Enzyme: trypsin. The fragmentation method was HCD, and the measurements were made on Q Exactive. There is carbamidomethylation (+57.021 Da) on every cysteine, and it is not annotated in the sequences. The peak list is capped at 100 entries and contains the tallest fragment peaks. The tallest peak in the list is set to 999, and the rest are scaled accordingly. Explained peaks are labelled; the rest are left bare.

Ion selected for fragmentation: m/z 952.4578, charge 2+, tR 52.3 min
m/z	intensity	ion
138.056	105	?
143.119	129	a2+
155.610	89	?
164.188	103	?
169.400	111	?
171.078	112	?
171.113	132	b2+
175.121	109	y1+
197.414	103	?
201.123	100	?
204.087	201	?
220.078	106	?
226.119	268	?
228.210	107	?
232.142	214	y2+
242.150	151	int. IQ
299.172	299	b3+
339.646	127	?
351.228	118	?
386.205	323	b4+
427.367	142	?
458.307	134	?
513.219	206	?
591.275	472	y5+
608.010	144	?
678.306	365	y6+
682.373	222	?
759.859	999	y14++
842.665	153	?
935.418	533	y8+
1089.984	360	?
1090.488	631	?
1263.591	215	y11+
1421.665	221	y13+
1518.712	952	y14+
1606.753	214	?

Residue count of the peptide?
18 residues in total.

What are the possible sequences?
GIQSPGTSQIEQSPMMGR - 99%

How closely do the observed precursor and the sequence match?
Using the theoretical m/z of 952.4537, one obtains an error of +4.3 ppm.

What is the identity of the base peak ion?
m/z 759.859 is due to y14++, that is, the last 14 residues (PGTSQIEQSPMMGR), charge 2+.

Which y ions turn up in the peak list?
y1, y2, y5, y6, y8, y11, y13 and y14.

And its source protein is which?
Synaptopodin (Synpo, Q8CC35), residues 476 to 493.